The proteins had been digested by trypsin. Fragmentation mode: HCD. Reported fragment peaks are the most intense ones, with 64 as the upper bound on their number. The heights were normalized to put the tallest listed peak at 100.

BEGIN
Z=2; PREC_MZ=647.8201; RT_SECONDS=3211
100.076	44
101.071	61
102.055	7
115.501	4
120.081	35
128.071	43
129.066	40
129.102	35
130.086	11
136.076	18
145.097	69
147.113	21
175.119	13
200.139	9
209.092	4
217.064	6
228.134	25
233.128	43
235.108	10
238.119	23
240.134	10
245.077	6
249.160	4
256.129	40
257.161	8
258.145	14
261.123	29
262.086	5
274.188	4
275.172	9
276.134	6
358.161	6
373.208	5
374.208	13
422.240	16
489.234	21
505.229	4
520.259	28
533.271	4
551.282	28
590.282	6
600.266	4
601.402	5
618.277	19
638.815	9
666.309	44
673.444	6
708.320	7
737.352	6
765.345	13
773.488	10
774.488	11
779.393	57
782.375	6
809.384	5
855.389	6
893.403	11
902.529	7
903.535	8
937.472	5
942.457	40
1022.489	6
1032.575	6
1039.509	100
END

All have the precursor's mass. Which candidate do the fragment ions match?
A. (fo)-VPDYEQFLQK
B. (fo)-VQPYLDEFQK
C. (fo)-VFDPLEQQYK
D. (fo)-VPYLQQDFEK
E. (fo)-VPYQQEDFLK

Option B, (fo)-VQPYLDEFQK.

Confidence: probable
Ion assignments: y1+ at 147.113, y2+ at 275.172, y3+ at 422.240, y4+ at 551.282, y5+ at 666.309, y6+ at 779.393, y7+ at 942.457, y8+ at 1039.509, y8++ at 520.259, b1+ at 128.071, b2+ at 256.129, y1-H2O+ at 129.102, y1-NH3+ at 130.086, y2-H2O+ at 257.161, y2-NH3+ at 258.145, y4-H2O+ at 533.271, y8-NH3+ at 1022.489, b2-H2O+ at 238.119, b7-H2O+ at 855.389, a1+ at 100.076, a2+ at 228.134, precursor-H2O++ at 638.815, int(PY-CO) at 233.128, int(DE) at 245.077, int(PY) at 261.123, int(FQ) at 276.134, int(LDE) at 358.161, int(PYL) at 374.208, int(PYLD) at 489.234, int(LDEF) at 505.229, int(PYLDE) at 618.277, int(PYLDEF) at 765.345, immonium Q at 101.071, immonium E at 102.055, immonium F at 120.081, immonium Y at 136.076